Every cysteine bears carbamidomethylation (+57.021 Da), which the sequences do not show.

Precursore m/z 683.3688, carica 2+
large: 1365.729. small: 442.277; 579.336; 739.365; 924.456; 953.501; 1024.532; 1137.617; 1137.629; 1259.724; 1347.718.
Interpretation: EVLAK[hydroxyisobutyryl]CHPLGR
How sure: 90%
Mods: hydroxyisobutyrylation on K5 | Precursor mass error: -0.3 ppm | Backbone bonds with an ion: 6 of 10 | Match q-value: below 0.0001 | Protein match: V-type proton ATPase subunit d 2 (Atp6v0d2, Q80SY3) | Location: 124-134 | Protein's organism: Mus musculus | Order not shown by the fragments: E1-V2, P8-R11
Labelled peaks: [(442.28, "y4"), (579.34, "y5"), (739.37, "y6"), (953.50, "y7"), (1024.53, "y8"), (1137.62, "y9"), (924.46, "b7"), (1365.73, "precursor")]

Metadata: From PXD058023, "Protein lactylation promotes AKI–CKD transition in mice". The sample was taken from Mus musculus. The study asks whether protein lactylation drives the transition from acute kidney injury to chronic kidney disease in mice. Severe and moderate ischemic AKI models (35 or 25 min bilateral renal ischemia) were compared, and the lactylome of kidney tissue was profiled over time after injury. Conditions of this sample: material: kidney. Proteolysis: trypsin. What were the spectra measured on? timsTOF Pro. Fragment peaks have been charge-reduced to 1+ wherever their charge could be determined.